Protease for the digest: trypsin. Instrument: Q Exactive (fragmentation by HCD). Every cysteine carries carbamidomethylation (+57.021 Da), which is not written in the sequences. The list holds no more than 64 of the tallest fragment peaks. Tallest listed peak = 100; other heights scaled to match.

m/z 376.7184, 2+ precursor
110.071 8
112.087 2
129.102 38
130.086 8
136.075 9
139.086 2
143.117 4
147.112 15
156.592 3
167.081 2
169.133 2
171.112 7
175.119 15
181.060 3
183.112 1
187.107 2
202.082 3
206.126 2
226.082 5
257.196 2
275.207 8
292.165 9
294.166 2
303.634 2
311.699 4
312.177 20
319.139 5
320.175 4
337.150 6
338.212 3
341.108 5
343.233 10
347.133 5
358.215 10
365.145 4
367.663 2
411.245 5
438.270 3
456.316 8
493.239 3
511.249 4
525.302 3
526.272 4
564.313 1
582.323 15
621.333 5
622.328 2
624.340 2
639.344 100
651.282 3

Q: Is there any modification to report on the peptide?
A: None to report.

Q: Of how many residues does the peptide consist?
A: It contains 7 residues.

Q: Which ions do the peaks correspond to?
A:
147.112,y1
275.207,y2
438.270,y3
525.302,y4
582.323,y5
639.344,y6
320.175,y6++
171.112,b2
129.102,y1-H2O
130.086,y1-NH3
257.196,y2-H2O
564.313,y5-H2O
621.333,y6-H2O
143.117,a2
202.082,int GGS
292.165,int YK
365.145,int GGSY
136.075,imm(Y)

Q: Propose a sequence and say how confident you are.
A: IGGSYKK
Confidence: 99%